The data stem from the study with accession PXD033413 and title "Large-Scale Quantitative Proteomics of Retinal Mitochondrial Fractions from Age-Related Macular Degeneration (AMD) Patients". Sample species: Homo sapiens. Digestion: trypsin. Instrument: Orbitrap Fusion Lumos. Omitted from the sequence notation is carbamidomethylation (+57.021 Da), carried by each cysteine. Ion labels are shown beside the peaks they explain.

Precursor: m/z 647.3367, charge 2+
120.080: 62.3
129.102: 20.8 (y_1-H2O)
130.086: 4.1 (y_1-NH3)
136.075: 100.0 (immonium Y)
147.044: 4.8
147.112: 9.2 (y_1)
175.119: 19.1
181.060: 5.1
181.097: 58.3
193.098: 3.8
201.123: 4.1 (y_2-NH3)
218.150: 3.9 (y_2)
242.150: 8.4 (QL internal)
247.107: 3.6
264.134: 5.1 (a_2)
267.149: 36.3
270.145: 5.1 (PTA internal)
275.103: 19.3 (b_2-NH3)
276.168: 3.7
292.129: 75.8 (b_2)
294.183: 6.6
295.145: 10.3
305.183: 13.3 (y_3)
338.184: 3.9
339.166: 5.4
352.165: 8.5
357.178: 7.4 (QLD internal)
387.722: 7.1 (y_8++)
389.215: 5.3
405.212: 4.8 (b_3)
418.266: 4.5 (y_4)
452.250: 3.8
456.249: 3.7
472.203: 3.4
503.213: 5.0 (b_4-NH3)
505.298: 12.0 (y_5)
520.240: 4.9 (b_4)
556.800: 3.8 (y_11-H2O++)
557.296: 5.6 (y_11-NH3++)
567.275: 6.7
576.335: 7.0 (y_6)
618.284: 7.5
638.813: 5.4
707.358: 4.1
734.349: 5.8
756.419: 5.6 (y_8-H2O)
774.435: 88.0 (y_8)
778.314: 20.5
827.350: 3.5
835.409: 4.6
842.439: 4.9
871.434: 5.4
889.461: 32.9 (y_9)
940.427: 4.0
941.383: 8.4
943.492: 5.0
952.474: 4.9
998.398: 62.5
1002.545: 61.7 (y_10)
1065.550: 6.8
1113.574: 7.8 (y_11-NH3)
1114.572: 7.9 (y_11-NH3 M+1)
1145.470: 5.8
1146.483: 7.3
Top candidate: YQLDPTASISAK - 99%
Formula: C57H92N14O20
Mass error: -1.8 ppm
Backbone bonds with an ion: 9 of 11
Source protein: Non-selective voltage-gated ion channel VDAC2 (VDAC2, P45880)
Taxon: Homo sapiens
Neutral mass: 1292.659 Da
Order not fixed by the main ion series: Y1-Q2, P5-T6
Likely co-fragmented peptide: FFGYCNDVDR (2+), giving 175.119 y_1, 295.145 b_2, 352.165 b_3, 389.215 y_3, 618.284 y_5, 778.314 y_6, 941.383 y_7, 998.398 y_8, 1145.470 y_9